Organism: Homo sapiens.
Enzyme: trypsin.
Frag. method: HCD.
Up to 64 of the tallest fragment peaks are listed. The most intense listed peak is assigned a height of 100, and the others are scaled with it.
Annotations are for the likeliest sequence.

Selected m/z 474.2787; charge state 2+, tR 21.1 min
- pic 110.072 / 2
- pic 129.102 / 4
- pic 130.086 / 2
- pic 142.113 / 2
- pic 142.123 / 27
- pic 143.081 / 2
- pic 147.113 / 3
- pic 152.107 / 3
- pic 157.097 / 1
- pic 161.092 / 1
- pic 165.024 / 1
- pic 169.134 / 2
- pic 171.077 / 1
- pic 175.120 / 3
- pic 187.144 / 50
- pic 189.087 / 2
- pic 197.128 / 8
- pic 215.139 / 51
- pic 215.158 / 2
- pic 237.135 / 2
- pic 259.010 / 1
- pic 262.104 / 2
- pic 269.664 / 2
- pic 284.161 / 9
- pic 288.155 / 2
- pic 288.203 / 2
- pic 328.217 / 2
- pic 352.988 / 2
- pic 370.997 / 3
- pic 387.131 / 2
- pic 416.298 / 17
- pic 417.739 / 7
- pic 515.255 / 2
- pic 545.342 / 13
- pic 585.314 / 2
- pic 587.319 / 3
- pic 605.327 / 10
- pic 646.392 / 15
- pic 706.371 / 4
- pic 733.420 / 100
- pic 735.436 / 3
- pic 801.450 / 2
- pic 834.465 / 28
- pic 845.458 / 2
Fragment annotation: 147.11 [y(1) +K] | 416.30 [y(3) +IR] | 545.34 [y(4) +E] | 646.39 [y(5) +T] | 733.42 [y(6) +S] | 834.47 [y(7) +T] | 417.74 [y(7)++] | 215.14 [b(2) +IT] | 801.45 [b(7)] | 129.10 [y(1)-H2O] | 130.09 [y(1)-NH3] | 197.13 [b(2)-H2O] | 284.16 [b(3)-H2O] | 187.14 [a(2)] | 161.09 [int. TS-CO] | 171.08 [int. TS-H2O] | 189.09 [int. TS]
Peptide: ITSTEIRK
Conf.: very high
Molecular formula: C40H74N12O14 | Theoretical neutral mass: 946.5447 Da | Precursor mass error: -2.0 ppm | Organism: Homo sapiens | Order not shown by the fragments: I6-R7